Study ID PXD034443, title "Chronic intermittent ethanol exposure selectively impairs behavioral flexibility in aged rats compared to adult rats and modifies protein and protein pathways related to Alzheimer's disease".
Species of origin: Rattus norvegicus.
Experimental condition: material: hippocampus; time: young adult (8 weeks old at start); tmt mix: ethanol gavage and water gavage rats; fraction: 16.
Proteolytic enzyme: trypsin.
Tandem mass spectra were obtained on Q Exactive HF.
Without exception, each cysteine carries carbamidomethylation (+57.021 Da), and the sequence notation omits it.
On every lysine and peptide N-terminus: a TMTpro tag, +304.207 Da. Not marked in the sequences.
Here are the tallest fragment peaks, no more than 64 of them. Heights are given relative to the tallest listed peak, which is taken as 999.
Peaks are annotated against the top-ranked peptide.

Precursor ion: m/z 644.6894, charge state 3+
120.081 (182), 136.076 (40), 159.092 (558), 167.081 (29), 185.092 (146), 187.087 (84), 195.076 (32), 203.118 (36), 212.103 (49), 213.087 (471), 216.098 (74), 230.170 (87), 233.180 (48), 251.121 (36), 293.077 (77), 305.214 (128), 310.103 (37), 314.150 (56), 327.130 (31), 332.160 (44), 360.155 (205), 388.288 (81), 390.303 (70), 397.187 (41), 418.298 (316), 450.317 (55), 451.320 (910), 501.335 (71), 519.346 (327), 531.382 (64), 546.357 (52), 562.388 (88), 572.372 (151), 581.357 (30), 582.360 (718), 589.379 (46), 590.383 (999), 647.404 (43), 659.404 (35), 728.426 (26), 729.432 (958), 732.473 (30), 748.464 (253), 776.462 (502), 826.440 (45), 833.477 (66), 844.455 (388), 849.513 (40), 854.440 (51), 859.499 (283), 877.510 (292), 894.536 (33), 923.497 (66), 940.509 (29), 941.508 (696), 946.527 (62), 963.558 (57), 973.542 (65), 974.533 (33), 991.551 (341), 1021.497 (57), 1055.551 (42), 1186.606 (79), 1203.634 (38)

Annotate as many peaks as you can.
451.320: y1; 582.360: y2; 729.432: y3; 844.455: y4; 941.508: y5; 1055.551: y6; 418.298: b1; 519.346: b2; 590.383: b3; 776.462: b4; 877.510: b5; 991.551: b6; 1203.634: b8; 826.440: y4-H2O; 923.497: y5-H2O; 501.335: b2-H2O; 572.372: b3-H2O; 859.499: b5-H2O; 973.542: b6-H2O; 974.533: b6-NH3; 1186.606: b8-NH3; 390.303: a1; 562.388: a3; 748.464: a4; 849.513: a5; 963.558: a6; 185.092: int. PD-CO; 212.103: int. NP; 213.087: int. PD; 216.098: int. TN; 327.130: int. NPD; 360.155: int. PDF; 120.081: immonium F; 159.092: immonium W; 305.214: whole tag

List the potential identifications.
LTAWTNPDFMK
Confidence in the match: confident, 99%